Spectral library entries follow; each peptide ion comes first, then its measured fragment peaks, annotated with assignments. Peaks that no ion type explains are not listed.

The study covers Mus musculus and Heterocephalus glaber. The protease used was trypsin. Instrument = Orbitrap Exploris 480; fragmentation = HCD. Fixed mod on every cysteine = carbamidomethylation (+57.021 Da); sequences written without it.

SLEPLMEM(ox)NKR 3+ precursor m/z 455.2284
173.13 <100%> [a2]
175.12 <14%> [y1]
201.12 <30%> [b2]
347.17 <6%> [y5++]
380.69 <6%> [y6-CH4SO++]
412.69 <16%> [y6++]
417.26 <6%> [y3]
469.23 <6%> [y7++]
485.76 <13%> [y8-CH4SO++]
500.30 <8%> [y4-CH4SO]
517.76 <33%> [y8++]
547.27 <8%> [y4-NH3]
564.30 <10%> [y4]
573.28 <9%> [y9-H2O++]
693.34 <19%> [y5]
760.38 <29%> [y6-CH4SO]
824.38 <31%> [y6]
873.47 <15%> [y7-CH4SO]
937.46 <14%> [y7]
Chance of being right: 0.99

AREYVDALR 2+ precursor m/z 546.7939
158.09 <8%> [y1-NH3]
175.12 <39%> [y1]
211.12 <27%> [b2-NH3]
228.15 <8%> [b2]
271.18 <8%> [y2-NH3]
340.16 <13%> [b3-NH3]
342.21 <6%> [y3-NH3]
359.24 <74%> [y3]
474.27 <13%> [y4]
502.76 <11%> [y8-NH3++]
520.25 <5%> [b4]
537.79 <7%> [parent-H2O++]
573.33 <12%> [y5]
591.33 <5%> [a5]
619.31 <7%> [b5]
734.35 <100%> [b6]
736.40 <31%> [y6]
805.38 <38%> [b7]
847.43 <6%> [y7-H2O]
865.44 <40%> [y7]
890.47 <18%> [a8]
918.47 <19%> [b8]
Chance of being right: 0.99

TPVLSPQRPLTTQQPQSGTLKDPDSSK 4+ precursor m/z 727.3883
129.10 <14%> [y1-H2O]
147.11 <10%> [y1]
169.13 <28%> [int. PV-CO]
171.11 <31%> [a2]
185.17 <7%> [int. VL-CO]
197.13 <25%> [int. PV]
198.12 <5%> [int. PQ-CO]
199.11 <38%> [b2]
201.12 <4%> [int. LS]
213.16 <8%> [int. VL]
226.12 <16%> [int. PQ]
234.15 <6%> [y2]
280.17 <7%> [b3-H2O]
298.18 <48%> [b3]
310.21 <9%> [int. PVL]
313.15 <5%> [int. SPQ]
321.18 <25%> [y3]
383.27 <9%> [a4]
411.26 <17%> [b4]
498.29 <11%> [b5]
515.26 <8%> [y10-H2O++]
524.27 <7%> [y10++]
533.26 <100%> [y5]
567.79 <5%> [y11++]
595.85 <5%> [b11++]
637.36 <6%> [b12-H2O++]
648.28 <18%> [y6]
671.34 <13%> [y13-H2O++]
680.34 <57%> [y13++]
702.13 <13%> [y26++++]
702.38 <17%> [y26++++ isotope]
710.41 <7%> [b13++]
722.88 <5%> [parent-H2O++++]
735.37 <7%> [y14-H2O++]
735.86 <9%> [y14-NH3++]
774.43 <11%> [b14++]
776.38 <18%> [y7]
803.76 <13%> [y22+++]
804.09 <28%> [y22+++ isotope]
832.77 <25%> [y23+++]
870.47 <30%> [y24+++]
889.47 <9%> [y8]
903.48 <16%> [y25+++]
990.52 <9%> [y9]
1009.54 <11%> [b19++]
1047.53 <20%> [y10]
1134.57 <33%> [y11]
1205.13 <8%> [y22++]
1341.67 <6%> [y13-H2O]
1342.65 <5%> [y13-NH3]
1359.68 <38%> [y13]
Chance of being right: 0.99

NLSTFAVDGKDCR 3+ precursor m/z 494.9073
120.08 <64%> [imm. F]
161.09 <12%> [int. ST-CO]
171.08 <6%> [int. ST-H2O]
173.13 <5%> [int. LS-CO]
175.12 <9%> [y1]
183.11 <34%> [int. LS-H2O]
189.09 <6%> [int. ST]
191.12 <7%> [int. FA-CO]
200.14 <100%> [a2]
201.12 <5%> [int. LS]
211.11 <10%> [b2-NH3]
219.11 <11%> [int. FA]
221.13 <9%> [int. TF-CO]
228.13 <23%> [b2]
249.12 <10%> [int. TF]
286.14 <5%> [int. AVD]
318.15 <45%> [y5++]
320.16 <9%> [int. TFA]
335.15 <87%> [y2]
375.66 <13%> [y6++]
407.19 <22%> [int. STFA]
425.20 <19%> [y7++]
450.18 <21%> [y3]
460.72 <30%> [y8++]
534.25 <36%> [y9++]
578.28 <6%> [y4]
584.78 <16%> [y10++]
619.28 <5%> [y11-H2O++]
628.29 <33%> [y11++]
635.29 <66%> [y5]
750.32 <99%> [y6]
849.39 <57%> [y7]
920.42 <62%> [y8]
1067.50 <17%> [y9]
Chance of being right: 0.99